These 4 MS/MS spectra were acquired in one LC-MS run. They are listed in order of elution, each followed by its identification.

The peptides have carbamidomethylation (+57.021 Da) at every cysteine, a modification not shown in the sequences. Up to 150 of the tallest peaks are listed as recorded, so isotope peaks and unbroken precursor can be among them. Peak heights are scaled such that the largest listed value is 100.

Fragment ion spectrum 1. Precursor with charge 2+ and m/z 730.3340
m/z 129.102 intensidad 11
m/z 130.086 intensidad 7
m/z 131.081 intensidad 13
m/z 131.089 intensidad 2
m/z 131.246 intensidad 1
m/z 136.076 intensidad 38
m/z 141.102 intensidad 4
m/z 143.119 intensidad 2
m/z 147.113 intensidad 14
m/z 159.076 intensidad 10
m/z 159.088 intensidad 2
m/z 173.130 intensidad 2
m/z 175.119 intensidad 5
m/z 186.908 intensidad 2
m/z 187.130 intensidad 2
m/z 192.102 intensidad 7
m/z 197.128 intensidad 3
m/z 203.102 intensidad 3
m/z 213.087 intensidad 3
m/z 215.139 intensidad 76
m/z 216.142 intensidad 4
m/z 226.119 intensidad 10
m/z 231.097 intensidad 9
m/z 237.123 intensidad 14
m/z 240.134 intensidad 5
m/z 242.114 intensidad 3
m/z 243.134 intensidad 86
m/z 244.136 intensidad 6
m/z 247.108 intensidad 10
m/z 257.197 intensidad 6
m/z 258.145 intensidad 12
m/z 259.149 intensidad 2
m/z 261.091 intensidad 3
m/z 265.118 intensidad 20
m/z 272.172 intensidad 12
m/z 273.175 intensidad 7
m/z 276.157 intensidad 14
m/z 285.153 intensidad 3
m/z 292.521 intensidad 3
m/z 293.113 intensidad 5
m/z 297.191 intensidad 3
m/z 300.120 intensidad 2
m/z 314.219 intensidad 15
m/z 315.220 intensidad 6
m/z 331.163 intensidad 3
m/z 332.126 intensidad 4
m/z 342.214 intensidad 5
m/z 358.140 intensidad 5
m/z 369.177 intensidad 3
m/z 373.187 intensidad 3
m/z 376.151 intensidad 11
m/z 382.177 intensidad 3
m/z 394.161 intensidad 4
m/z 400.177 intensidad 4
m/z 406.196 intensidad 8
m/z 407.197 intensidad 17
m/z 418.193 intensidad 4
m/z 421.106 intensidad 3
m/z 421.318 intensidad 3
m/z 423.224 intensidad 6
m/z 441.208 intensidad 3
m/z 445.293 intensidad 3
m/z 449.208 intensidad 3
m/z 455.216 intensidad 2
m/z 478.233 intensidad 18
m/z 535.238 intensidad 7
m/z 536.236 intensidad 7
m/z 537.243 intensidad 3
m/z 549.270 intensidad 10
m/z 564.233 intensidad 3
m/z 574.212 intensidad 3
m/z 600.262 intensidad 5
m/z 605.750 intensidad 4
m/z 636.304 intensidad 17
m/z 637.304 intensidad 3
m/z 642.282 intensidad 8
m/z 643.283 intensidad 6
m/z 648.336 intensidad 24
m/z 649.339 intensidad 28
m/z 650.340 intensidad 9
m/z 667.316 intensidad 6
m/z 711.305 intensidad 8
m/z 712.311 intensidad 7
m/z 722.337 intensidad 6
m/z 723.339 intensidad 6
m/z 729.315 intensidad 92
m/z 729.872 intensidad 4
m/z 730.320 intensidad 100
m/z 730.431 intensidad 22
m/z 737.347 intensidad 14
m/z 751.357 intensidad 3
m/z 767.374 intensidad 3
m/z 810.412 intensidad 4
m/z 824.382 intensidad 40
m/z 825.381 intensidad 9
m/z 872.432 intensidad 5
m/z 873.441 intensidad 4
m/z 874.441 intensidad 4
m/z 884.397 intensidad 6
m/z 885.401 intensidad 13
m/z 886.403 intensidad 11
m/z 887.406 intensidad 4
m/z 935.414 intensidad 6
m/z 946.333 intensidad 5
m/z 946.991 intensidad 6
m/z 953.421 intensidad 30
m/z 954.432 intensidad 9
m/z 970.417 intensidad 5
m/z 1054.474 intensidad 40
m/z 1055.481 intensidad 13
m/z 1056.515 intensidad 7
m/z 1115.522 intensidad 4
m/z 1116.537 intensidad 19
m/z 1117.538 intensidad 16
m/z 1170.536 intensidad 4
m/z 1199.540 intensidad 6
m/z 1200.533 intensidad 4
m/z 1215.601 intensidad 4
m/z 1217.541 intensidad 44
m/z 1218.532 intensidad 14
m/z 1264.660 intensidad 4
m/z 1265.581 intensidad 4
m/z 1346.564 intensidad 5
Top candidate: IEYTESTSAAMEK
Estimated probability: 99%
Precursor error: -0.9 ppm; Bond coverage: 11 of 12; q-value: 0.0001; Neutral mass: 1458.653 Da; Order not shown by the fragments: E5-S6
Peak labels: 129.102 = y1-H2O, 130.086 = y1-NH3, 131.081 = int. SA-CO, 131.089 = y1-NH3+i, 136.076 = imm. Y, 147.113 = y1, 159.076 = int. SA, 203.102 = int. TE-CO, 213.087 = int. TE-H2O, 215.139 = a2, 216.142 = a2+i, 231.097 = int. TE, 237.123 = int. YT-CO, 243.134 = b2, 244.136 = b2+i, 247.108 = int. YT-H2O, 258.145 = y2-H2O, 259.149 = y2-H2O+i, 261.091 = int. ME, 265.118 = int. YT, 276.157 = y2, 293.113 = int. EY, 331.163 = int. TSAA, 332.126 = int. AME, 369.177 = y7²⁺, 376.151 = int. EYT-H2O, 394.161 = int. EYT, 406.196 = b3, 407.197 = y3, 478.233 = y4, 549.270 = y5, 600.262 = y11-H2O²⁺, 636.304 = y6, 637.304 = y6+i, 737.347 = y7, 824.382 = b7, 825.381 = b7+i, 935.414 = y9-H2O, 953.421 = y9, 954.432 = y9+i, 1054.474 = y10, 1055.481 = y10+i, 1199.540 = y11-H2O, 1200.533 = y11-H2O+i, 1217.541 = y11, 1346.564 = y12

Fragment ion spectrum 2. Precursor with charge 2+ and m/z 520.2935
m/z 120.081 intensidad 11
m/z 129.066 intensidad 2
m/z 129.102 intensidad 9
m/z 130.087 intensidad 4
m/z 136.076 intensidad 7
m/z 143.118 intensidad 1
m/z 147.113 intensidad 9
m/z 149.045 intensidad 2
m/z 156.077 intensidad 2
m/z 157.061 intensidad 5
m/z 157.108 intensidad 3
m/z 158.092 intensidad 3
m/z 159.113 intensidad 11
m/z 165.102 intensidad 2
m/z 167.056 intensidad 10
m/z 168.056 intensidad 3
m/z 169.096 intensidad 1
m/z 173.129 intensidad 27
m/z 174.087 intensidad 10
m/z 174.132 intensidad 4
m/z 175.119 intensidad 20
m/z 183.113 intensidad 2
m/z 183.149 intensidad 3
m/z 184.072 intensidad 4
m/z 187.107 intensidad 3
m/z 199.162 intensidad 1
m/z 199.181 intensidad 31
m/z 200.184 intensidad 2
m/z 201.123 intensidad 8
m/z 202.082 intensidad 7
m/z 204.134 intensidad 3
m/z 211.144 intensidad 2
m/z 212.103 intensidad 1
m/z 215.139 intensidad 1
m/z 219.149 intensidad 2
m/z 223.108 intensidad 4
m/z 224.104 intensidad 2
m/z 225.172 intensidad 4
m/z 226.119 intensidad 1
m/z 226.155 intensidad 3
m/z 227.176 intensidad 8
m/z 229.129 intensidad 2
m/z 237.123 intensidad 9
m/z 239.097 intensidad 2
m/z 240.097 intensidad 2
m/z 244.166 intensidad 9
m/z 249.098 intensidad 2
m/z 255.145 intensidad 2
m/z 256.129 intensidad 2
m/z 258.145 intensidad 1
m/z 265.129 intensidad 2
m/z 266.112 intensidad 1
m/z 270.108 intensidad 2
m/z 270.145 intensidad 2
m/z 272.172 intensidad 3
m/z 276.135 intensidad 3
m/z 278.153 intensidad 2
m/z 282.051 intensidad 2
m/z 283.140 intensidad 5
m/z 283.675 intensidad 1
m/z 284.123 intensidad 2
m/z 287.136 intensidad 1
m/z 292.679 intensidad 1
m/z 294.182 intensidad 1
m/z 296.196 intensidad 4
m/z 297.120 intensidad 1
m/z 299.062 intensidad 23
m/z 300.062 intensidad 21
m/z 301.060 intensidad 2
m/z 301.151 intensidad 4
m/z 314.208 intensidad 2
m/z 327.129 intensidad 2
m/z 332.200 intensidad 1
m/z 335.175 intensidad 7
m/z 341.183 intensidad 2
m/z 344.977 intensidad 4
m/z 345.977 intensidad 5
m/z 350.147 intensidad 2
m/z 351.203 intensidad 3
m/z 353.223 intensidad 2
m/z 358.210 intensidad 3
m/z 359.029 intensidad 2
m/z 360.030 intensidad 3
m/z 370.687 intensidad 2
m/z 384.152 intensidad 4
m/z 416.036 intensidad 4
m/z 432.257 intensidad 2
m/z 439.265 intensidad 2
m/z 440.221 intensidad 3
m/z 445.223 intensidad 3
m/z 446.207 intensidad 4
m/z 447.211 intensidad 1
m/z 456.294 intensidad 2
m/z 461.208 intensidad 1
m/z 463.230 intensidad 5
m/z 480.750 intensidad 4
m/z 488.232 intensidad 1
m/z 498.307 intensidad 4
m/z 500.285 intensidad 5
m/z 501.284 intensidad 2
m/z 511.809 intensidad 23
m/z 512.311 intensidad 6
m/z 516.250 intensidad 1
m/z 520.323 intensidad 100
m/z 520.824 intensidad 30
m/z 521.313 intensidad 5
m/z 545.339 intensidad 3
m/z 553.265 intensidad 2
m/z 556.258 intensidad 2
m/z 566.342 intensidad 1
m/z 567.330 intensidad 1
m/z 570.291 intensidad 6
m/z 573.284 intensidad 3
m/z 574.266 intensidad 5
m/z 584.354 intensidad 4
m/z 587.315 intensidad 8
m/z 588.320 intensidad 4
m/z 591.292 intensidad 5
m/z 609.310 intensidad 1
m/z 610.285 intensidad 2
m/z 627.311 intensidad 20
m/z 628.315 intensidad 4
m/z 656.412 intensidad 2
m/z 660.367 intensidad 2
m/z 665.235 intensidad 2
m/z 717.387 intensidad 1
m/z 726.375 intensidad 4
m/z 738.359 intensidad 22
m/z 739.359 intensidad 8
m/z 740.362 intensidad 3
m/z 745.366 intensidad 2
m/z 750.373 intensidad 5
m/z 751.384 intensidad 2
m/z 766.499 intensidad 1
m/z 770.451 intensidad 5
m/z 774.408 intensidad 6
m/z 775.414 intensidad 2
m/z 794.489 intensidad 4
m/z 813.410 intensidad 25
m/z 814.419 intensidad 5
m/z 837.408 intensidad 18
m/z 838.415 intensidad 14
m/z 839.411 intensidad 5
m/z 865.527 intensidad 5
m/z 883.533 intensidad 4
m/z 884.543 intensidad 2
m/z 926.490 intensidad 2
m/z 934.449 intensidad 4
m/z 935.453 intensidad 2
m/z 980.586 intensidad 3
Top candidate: LISVGPDNPK
Estimated probability: 99%
Precursor error: +1.4 ppm; Bond coverage: 8 of 9; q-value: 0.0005; Neutral mass: 1038.572 Da; Order not shown by the fragments: P6-D7
Peak labels: 129.102 = y1-H2O, 130.087 = y1-NH3, 147.113 = y1, 199.181 = a2, 200.184 = a2+i, 226.155 = y2-H2O, 227.176 = b2, 244.166 = y2, 270.108 = int. GPD, 296.196 = b3-H2O, 314.208 = b3, 327.129 = int. PDN, 341.183 = y3-NH3, 358.210 = y3, 384.152 = int. GPDN, 553.265 = y5-NH3, 570.291 = y5, 610.285 = y6-NH3, 627.311 = y6, 628.315 = y6+i, 726.375 = y7, 813.410 = y8, 814.419 = y8+i, 926.490 = y9
Likely also present: RLNVTPLAR [z=2] - 175.119 = y1, 456.294 = y4, 584.354 = b5, 656.412 = y6, 770.451 = y7, 794.489 = b7, 865.527 = b8, 883.533 = y8

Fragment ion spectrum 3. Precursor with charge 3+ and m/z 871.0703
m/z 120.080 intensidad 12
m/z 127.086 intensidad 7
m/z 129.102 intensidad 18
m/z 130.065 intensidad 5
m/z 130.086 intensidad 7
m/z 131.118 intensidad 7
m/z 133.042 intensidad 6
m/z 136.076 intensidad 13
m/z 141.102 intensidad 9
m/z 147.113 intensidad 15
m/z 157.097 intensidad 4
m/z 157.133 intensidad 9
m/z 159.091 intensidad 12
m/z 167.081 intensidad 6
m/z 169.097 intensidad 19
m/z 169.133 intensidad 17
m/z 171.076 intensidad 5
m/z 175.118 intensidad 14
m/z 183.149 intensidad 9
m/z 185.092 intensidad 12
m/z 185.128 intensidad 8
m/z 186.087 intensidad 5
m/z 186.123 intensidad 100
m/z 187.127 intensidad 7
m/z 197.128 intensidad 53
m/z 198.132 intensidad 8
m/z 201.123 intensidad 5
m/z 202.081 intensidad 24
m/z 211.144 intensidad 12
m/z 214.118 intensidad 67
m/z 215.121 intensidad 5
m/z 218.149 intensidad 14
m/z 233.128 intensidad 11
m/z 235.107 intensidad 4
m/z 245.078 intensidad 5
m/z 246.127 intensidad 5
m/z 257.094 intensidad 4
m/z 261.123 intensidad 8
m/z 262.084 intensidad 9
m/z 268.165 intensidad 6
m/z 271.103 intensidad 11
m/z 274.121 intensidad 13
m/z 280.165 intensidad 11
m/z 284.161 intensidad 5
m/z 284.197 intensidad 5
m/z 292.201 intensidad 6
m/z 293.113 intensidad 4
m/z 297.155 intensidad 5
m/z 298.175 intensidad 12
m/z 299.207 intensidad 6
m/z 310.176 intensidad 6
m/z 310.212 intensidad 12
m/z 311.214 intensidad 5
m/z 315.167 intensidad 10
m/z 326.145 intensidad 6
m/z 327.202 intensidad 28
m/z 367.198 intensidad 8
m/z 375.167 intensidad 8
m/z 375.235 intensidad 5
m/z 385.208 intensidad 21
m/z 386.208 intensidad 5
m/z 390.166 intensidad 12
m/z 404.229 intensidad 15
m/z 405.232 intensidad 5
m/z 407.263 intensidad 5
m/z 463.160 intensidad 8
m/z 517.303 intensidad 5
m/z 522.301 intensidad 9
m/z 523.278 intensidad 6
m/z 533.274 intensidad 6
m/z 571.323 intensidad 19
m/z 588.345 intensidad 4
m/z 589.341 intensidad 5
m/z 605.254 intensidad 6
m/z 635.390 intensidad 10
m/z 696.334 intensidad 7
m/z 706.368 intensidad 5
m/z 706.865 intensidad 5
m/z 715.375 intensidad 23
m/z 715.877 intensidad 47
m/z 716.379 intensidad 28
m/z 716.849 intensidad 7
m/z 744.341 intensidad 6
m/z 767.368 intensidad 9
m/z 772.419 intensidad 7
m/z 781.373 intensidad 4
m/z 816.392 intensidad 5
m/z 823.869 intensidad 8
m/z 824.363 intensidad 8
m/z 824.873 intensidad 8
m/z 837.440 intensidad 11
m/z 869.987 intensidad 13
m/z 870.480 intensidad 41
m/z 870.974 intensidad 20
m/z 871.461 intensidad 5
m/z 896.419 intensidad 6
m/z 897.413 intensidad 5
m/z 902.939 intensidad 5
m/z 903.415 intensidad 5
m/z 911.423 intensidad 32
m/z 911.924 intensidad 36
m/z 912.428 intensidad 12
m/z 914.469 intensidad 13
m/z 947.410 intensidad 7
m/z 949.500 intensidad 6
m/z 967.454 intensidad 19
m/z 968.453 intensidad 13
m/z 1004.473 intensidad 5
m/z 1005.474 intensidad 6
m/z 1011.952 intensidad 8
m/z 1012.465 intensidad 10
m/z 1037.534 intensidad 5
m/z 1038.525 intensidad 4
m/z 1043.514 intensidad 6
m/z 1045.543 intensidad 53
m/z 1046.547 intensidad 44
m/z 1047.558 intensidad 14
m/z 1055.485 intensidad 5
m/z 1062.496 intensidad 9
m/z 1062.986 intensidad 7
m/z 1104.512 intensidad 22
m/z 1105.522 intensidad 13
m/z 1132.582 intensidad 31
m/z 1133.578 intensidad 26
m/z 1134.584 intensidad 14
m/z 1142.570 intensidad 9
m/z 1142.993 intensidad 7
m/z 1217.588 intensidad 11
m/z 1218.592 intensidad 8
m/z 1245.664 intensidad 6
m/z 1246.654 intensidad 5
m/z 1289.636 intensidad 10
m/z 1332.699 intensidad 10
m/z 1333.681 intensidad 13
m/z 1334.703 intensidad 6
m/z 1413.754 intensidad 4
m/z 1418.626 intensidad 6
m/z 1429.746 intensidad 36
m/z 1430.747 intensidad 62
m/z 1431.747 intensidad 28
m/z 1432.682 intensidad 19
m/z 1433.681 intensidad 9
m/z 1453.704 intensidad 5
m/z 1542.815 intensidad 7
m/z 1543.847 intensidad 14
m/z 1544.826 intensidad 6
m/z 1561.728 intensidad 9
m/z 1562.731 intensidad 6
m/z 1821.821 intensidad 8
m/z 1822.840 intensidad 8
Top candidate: NVLCTSNPYESELHAEAYEWAK
Estimated probability: 90%
Precursor error: +7.4 ppm; Bond coverage: 12 of 21; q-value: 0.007; Neutral mass: 2610.189 Da; Order not shown by the fragments: N1-V2, C4-E12
Peak labels: 129.102 = y1-H2O, 130.086 = y1-NH3, 133.042 = imm. C(cam), 136.076 = imm. Y, 147.113 = y1, 159.091 = imm. W, 186.123 = a2, 187.127 = a2+i, 201.123 = y2-NH3, 214.118 = b2, 215.121 = b2+i, 218.149 = y2, 299.207 = a3, 310.176 = b3-NH3, 327.202 = b3, 375.167 = int. LCT, 390.166 = int. PYE, 404.229 = y3, 405.232 = y3+i, 463.160 = int. CTSN, 533.274 = y4, 696.334 = y5, 767.368 = y6, 896.419 = y7, 903.415 = y15-NH3²⁺, 967.454 = y8, 968.453 = y8+i, 1104.512 = y9, 1105.522 = y9+i, 1142.993 = y19²⁺, 1217.588 = y10, 1218.592 = y10+i

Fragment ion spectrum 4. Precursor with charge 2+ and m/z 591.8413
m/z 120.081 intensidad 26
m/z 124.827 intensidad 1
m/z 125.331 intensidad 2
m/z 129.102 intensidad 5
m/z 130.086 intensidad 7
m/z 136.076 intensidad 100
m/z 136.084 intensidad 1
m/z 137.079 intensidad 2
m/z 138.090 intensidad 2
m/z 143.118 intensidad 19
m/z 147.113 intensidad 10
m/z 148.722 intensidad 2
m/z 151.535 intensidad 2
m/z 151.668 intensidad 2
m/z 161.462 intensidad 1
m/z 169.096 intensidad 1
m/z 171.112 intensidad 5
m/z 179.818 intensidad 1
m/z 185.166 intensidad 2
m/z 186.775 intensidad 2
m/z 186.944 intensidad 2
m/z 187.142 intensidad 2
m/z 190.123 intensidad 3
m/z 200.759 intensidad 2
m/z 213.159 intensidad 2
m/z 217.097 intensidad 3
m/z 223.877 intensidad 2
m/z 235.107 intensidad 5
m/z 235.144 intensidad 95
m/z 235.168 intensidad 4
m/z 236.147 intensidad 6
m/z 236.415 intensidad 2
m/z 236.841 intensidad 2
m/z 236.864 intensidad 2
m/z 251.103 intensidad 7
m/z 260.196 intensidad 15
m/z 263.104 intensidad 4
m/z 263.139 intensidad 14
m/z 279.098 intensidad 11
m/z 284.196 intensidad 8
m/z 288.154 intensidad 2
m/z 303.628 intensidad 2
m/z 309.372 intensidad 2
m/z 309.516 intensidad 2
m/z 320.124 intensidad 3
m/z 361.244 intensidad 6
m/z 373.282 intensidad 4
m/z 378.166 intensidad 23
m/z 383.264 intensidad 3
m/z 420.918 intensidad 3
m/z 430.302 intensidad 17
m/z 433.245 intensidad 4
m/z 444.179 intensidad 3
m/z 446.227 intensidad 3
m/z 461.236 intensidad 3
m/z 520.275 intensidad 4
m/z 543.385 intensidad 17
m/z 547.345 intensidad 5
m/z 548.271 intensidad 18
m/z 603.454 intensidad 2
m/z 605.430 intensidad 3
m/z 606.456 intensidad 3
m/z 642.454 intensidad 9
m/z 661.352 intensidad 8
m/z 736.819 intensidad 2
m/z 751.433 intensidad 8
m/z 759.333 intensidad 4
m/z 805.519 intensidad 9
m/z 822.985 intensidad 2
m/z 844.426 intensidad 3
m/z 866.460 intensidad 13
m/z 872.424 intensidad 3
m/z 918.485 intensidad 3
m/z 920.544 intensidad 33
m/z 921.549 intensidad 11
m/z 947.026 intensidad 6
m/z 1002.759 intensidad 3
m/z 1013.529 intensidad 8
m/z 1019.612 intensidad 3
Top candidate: YVDYVLGIIK
Estimated probability: 99%
Precursor error: -1.3 ppm; Bond coverage: 9 of 9; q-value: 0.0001; Neutral mass: 1181.668 Da; Order not shown by the fragments: none
Peak labels: 129.102 = y1-H2O, 130.086 = y1-NH3, 136.076 = imm. Y, 137.079 = imm. Y+i, 143.118 = int. LG-CO, 147.113 = y1, 171.112 = int. LG, 185.166 = int. VL-CO, 213.159 = int. VL, 235.144 = a2, 236.147 = a2+i, 251.103 = int. DY-CO, 260.196 = y2, 263.139 = b2, 279.098 = int. DY, 284.196 = int. LGI, 373.282 = y3, 378.166 = b3, 383.264 = int. VLGI, 430.302 = y4, 433.245 = int. YVLG, 543.385 = y5, 642.454 = y6, 805.519 = y7, 920.544 = y8, 921.549 = y8+i, 1019.612 = y9

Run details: Digestion enzyme: trypsin. Note that the data were acquired on Q Exactive with HCD fragmentation.